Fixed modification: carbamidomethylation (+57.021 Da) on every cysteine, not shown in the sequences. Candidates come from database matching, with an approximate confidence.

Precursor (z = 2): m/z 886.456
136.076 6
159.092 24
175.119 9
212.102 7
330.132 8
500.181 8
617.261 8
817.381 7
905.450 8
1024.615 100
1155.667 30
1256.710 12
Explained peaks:
175.119: y1
1024.615: y9
1155.667: y10
1256.710: y11
330.132: b3
617.261: b5
159.092: imm. W
Leading candidate: VDDWTMPLLQVLGER
How sure: 90%
Modified residues: none
Elemental formula: C79H126N20O24S
Cleavages seen: 5 of 14
From protein: Lipoprotein releasing system, transmembrane protein, LolC/E family (Pden_1840, A1B343)
Organism: Paracoccus denitrificans
Precursor neutral mass: 1770.897 Da

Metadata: The sample material stems from Paracoccus denitrificans PD1222. Conditions of this sample: strain: PD1222; material: cells; time: mid-exponential phase; extract: SDS lysate, tryptic peptides (SP3). For digestion, trypsin was used. These spectra were measured on Q Exactive.